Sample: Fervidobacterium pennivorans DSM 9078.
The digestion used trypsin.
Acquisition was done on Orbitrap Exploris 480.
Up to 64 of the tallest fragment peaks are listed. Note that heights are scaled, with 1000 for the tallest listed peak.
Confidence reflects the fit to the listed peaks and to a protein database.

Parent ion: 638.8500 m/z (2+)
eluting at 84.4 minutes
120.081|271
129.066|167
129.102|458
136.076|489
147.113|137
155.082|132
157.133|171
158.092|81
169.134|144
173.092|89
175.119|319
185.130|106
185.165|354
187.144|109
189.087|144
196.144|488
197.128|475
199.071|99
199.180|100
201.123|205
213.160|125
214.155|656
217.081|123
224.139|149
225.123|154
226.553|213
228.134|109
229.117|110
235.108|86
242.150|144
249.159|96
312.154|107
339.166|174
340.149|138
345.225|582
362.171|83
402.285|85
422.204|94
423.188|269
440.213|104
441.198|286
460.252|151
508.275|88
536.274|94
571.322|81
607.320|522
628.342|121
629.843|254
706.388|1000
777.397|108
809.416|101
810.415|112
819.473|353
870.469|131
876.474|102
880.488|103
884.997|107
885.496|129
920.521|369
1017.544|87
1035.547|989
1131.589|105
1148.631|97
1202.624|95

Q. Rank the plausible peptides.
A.
- QIDTIVFDLGR	99%

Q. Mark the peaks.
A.
* 175.119 = y(1)
* 345.225 = y(3)
* 460.252 = y(4)
* 607.320 = y(5)
* 706.388 = y(6)
* 819.473 = y(7)
* 920.521 = y(8)
* 1035.547 = y(9)
* 1148.631 = y(10)
* 242.150 = b(2)
* 158.092 = y(1)-NH3
* 1017.544 = y(9)-H2O
* 224.139 = b(2)-H2O
* 225.123 = b(2)-NH3
* 339.166 = b(3)-H2O
* 340.149 = b(3)-NH3
* 440.213 = b(4)-H2O
* 441.198 = b(4)-NH3
* 214.155 = a(2)
* 629.843 = p-H2O^2+
* 185.165 = int. IV-CO
* 189.087 = int. DT-CO
* 199.071 = int. DT-H2O
* 201.123 = int. ID-CO
* 213.160 = int. IV
* 217.081 = int. DT
* 229.117 = int. ID
* 362.171 = int. VFD
* 120.081 = F immonium